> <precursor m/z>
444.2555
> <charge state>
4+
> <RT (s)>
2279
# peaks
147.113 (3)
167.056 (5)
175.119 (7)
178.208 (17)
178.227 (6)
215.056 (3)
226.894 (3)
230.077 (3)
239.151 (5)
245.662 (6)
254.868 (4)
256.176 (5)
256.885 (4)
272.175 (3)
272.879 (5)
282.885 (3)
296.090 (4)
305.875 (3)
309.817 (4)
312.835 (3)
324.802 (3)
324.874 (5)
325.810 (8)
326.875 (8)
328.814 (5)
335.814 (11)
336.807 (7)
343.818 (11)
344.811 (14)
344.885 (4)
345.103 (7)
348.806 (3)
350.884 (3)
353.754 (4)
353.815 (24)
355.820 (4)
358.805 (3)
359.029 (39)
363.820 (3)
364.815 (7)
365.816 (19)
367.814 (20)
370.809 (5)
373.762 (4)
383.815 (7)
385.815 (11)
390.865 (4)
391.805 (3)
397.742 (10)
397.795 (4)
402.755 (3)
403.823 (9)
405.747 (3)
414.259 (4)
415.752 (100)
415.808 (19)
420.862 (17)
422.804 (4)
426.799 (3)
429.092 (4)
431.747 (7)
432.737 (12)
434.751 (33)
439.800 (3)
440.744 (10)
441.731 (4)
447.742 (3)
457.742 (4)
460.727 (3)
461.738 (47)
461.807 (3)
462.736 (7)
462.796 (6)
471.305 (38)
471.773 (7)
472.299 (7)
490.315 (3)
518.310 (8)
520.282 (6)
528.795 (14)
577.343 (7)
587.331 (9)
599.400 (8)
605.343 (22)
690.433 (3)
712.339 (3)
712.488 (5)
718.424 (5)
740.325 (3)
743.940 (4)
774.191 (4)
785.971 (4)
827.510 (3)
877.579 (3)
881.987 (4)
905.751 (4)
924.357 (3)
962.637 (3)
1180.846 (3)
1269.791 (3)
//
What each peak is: 175.119 = y1, 239.151 = b2-NH3, 256.176 = b2, 405.747 = y7-NH3^2+, 414.259 = y7^2+, 471.305 = y4, 471.773 = y8^2+, 490.315 = a4, 518.310 = b4, 520.282 = y9-NH3^2+, 528.795 = y9^2+, 577.343 = a5, 587.331 = b5-H2O, 599.400 = y5, 605.343 = b5, 690.433 = a6, 712.488 = y6, 718.424 = b6, 827.510 = y7
Candidate: VRVYSLNDDLKPAKR
Probability correct: 0.99
Chemical formula: C78H132N24O23 | Monoisotopic mass: 1772.9897 Da | Matched intensity: 19% | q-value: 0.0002 | Protein match: Complement C5 (C5, F7GHV1) | Location: 143-157 | Taxon: Macaca mulatta

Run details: Sample organism: Macaca mulatta. Sample conditions: material: depleted plasma; health: cortical injury of primary motor cortex; time: 14 days after injury (before second infusion). The proteins underwent trypsin digestion. Acquired on Orbitrap Fusion Lumos with HCD.